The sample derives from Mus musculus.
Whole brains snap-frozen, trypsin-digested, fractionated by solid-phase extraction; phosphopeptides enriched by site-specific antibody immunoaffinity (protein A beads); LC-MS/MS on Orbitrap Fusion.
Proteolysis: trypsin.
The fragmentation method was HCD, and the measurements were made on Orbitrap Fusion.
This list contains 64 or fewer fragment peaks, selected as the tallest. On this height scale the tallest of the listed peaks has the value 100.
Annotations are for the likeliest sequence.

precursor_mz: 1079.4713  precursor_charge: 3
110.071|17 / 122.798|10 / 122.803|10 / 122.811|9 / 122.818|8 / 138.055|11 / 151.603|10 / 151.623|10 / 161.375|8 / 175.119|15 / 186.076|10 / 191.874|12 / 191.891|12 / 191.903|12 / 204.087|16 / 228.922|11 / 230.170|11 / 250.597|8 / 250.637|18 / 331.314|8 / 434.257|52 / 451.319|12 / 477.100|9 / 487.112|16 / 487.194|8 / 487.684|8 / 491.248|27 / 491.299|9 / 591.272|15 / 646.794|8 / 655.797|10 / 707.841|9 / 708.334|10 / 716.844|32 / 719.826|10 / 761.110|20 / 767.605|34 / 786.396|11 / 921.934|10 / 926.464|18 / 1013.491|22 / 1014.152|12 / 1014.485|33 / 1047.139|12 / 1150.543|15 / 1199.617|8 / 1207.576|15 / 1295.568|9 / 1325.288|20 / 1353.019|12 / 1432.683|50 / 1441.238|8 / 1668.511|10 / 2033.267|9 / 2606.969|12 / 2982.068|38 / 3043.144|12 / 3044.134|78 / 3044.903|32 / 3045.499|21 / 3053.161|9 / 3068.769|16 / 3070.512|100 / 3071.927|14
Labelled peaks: 175.119 is y1 +R; 926.464 is y8; 1013.491 is y9 +S; 1150.543 is y10 +H; 1207.576 is y11 +G; 1432.683 is y13 +PQ; 716.844 is y13++; 434.257 is b1 +(tmtpro)-E; 707.841 is y13-H2O++; 708.334 is y13-NH3++; 921.934 is y18-NH3++; 786.396 is b5-H3PO4; 110.071 is immonium H
Candidate: (tmtpro)-EPES(ph)GPGS(ph)GDEAGGLPQGHSGTLMMAFR (0.90)
Modified residues: a TMTpro tag on the N-terminus, phosphorylation on S4 and phosphorylation on S8; Formula: C123[13C]7H205N35[15N]2O51P2S2; Monoisotopic mass: 3235.3677 Da; Mass error: +7.5 ppm; Share of listed intensity explained: 24%; Cleavages seen: 7 of 27; Source protein: IQ motif and SEC7 domain-containing protein 3 (Iqsec3, Q3TES0); Residues: 454-481; Taxon: Mus musculus; Observed mass: 3235.392 Da